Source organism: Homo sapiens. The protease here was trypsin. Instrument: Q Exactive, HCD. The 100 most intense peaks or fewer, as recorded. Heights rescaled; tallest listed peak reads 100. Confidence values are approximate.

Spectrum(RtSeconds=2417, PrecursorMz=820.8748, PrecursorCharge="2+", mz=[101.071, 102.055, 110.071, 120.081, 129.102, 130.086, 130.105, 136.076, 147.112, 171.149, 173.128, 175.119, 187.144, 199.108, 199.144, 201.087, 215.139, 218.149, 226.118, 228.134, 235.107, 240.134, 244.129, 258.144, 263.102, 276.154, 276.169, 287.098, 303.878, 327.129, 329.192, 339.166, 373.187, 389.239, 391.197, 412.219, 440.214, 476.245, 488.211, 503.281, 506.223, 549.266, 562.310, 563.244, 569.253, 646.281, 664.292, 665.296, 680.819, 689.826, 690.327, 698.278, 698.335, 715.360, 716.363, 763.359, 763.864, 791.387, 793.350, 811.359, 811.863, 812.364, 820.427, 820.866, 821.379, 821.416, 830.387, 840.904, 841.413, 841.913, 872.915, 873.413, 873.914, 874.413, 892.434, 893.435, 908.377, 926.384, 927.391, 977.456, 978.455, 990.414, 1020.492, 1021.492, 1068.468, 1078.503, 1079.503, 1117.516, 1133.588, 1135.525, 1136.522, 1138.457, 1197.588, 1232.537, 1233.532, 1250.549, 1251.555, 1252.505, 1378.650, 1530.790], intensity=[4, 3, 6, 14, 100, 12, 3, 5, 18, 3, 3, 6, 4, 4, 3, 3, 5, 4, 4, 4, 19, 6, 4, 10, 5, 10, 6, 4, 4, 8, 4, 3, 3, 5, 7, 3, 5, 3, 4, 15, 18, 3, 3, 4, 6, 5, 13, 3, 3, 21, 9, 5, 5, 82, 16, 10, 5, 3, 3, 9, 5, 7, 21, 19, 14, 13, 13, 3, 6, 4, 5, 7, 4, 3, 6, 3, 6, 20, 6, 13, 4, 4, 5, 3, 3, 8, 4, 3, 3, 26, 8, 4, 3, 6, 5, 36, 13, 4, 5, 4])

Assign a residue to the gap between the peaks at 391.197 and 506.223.
The residue mass of aspartate (D) is 115.027, which matches the gap of 115.026.

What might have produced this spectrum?
DFKDGTFDPDNLEK
Posterior probability: 0.99

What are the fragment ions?
147.11 y1, 276.15 y2, 389.24 y3, 503.28 y4, 715.36 y6, 830.39 y7, 977.46 y8, 1078.50 y9, 1135.53 y10, 1250.55 y11, 1378.65 y12, 689.83 y12(2+), 763.36 y13(2+), 263.10 b2, 391.20 b3, 506.22 b4, 563.24 b5, 664.29 b6, 811.36 b7, 926.38 b8, 1138.46 b10, 1252.51 b11, 129.10 y1-H2O, 130.09 y1-NH3, 258.14 y2-H2O, 698.34 y6-NH3, 1117.52 y10-H2O, 1232.54 y11-H2O, 680.82 y12-H2O(2+), 373.19 b3-H2O, 488.21 b4-H2O, 646.28 b6-H2O, 793.35 b7-H2O, 908.38 b8-H2O, 235.11 a2, 228.13 int NL, 244.13 int KD, 276.17 int FK, 327.13 int PDN, 440.21 int PDNL, 569.25 int PDNLE, 102.06 E immonium, 120.08 F immonium, 130.11 y1-H2O 13C, 665.30 b6 13C, 690.33 y12(2+) 13C, 716.36 y6 13C, 763.86 y13(2+) 13C, 812.36 b7 13C, 927.39 b8 13C, 978.46 y8 13C, 1079.50 y9 13C, 1136.52 y10 13C, 1233.53 y11-H2O 13C, 1251.56 y11 13C

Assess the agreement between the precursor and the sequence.
Calculated m/z: 820.8756; error: -0.9 ppm.